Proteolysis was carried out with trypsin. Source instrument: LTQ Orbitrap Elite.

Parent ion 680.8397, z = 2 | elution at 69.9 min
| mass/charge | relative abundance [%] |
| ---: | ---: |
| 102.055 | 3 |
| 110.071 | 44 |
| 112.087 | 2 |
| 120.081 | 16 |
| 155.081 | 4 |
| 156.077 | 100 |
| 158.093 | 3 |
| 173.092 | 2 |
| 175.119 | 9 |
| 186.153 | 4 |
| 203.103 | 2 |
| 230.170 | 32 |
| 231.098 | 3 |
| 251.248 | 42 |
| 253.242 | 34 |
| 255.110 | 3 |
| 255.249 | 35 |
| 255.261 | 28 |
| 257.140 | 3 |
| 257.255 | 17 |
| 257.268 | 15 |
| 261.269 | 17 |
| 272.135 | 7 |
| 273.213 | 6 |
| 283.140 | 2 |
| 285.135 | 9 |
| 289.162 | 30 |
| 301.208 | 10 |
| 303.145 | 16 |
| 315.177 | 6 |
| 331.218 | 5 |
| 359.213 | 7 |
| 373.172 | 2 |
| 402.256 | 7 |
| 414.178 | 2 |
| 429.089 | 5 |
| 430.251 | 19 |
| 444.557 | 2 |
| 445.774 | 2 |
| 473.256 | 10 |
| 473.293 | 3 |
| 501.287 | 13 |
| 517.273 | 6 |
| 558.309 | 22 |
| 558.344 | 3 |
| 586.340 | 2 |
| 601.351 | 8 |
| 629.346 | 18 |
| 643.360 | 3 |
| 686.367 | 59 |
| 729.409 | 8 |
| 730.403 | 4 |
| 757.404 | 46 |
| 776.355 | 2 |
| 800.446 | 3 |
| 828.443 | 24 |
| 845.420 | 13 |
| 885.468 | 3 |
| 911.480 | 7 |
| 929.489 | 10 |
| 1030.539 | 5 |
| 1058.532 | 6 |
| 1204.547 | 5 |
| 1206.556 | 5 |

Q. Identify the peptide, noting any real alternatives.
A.
1. [+229.1629]-AEAGAGAATEFH 99%

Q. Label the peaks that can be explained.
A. 102.06 (immonium E), 110.07 (immonium H), 120.08 (immonium F), 155.08 (AT-H2O internal), 156.08 (y(1)), 173.09 (AT internal), 203.10 (TE-CO internal), 230.17 (whole tag), 231.10 (TE internal), 273.21 (a(1)), 285.14 (y(2)-H2O), 301.21 (b(1)), 303.15 (y(2)), 373.17 (AATE internal), 402.26 (a(2)), 414.18 (y(3)-H2O), 430.25 (b(2)), 473.29 (a(3)), 501.29 (b(3)), 558.31 (b(4)), 601.35 (a(5)), 629.35 (b(5)), 686.37 (b(6)), 729.41 (a(7)), 757.40 (b(7)), 800.45 (a(8)), 828.44 (b(8)), 911.48 (b(9)-H2O), 929.49 (b(9)), 1030.54 (a(10)), 1058.53 (b(10))

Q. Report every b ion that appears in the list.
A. b1, b2, b3, b4, b5, b6, b7, b8, b9 and b10.

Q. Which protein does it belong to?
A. Ribosomal protein S10 (A0A3Q2FWB5), residues 141 to 152.

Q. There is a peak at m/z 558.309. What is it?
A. The peak at m/z 558.309 belongs to b(4), i.e. the first 4 residues (AEAG), charge 1+.

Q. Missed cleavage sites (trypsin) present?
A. It has none.